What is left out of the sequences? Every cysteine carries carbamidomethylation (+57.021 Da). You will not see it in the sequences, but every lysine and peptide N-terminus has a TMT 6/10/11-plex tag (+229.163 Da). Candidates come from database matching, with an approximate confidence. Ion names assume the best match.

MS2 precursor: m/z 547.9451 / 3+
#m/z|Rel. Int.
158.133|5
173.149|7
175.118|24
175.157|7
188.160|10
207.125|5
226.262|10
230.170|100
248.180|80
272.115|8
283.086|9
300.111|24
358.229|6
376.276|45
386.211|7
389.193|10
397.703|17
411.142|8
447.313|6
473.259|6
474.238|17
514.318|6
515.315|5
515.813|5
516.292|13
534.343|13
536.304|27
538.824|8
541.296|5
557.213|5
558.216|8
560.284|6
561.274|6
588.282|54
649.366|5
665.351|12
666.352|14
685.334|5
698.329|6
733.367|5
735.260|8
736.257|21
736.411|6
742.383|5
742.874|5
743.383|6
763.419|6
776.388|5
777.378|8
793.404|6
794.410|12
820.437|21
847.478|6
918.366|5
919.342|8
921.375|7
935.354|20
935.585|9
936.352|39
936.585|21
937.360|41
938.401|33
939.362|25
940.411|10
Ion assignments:
- y1 +K, 376.276
- y2 +A, 447.313
- y3 +S, 534.343
- y4 +D, 649.366
- y5 +N, 763.419
- y6 +G, 820.437
- b2 +ED, 474.238
- b3 +N, 588.282
- b4 +P, 685.334
- a3, 560.284
- cleaved tag, 230.170
Top hit: EDNPHGNDSAK
Confidence in the match: 99%
Other candidates: none
Mods: only the fixed ones | Monoisotopic mass: 1640.8160 Da | Matched intensity: 29% | Bond coverage: 9 of 10 | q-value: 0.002 | Source protein: X-ray repair cross-complementing protein 6 (XRCC6, P12956) | Position in protein: 172-182 | Organism: Homo sapiens | Precursor neutral mass: 1640.813 Da

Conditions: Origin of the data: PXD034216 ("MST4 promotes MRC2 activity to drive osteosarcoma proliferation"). In terms of species, the sample is from Homo sapiens. The digesting enzyme was trypsin. Fragment spectra were generated by HCD and measured on Orbitrap Fusion.